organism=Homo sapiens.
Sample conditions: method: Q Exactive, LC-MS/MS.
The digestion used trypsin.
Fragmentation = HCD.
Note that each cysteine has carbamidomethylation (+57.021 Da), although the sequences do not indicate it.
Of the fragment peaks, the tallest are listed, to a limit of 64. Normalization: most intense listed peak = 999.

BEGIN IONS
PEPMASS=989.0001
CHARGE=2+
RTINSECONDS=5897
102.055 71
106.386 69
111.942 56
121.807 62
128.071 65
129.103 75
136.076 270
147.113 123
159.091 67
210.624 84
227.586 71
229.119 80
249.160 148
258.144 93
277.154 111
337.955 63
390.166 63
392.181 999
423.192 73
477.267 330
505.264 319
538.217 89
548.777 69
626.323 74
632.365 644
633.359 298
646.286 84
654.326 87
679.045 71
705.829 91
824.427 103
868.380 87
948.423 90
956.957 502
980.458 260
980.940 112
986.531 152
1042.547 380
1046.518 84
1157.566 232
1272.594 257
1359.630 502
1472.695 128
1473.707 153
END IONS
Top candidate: IYDILSDN(deam)GPQQPSTTVK
Probability: 0.99
PTMs: deamidation on N8; Calculated mass: 1975.9739 Da; Precursor mass error: +6.0 ppm; Matched intensity: 61%; Backbone bonds with an ion: 9 of 17; Source protein: Erbin (ERBIN, Q96RT1); Organism: Homo sapiens; Neutral mass: 1975.986 Da; Order not fixed by the main ion series: I1-Y2, G9-Q12, P13-V17
Peak identities:
m/z 147.113: y1
m/z 632.365: y6
m/z 1042.547: y10
m/z 1157.566: y11
m/z 1272.594: y12
m/z 1359.630: y13
m/z 1472.695: y14
m/z 277.154: b2
m/z 392.181: b3
m/z 505.264: b4
m/z 129.103: y1-H2O
m/z 249.160: a2
m/z 477.267: a4
m/z 229.119: int(DI)
m/z 136.076: imm Y
m/z 1473.707: y14 iso1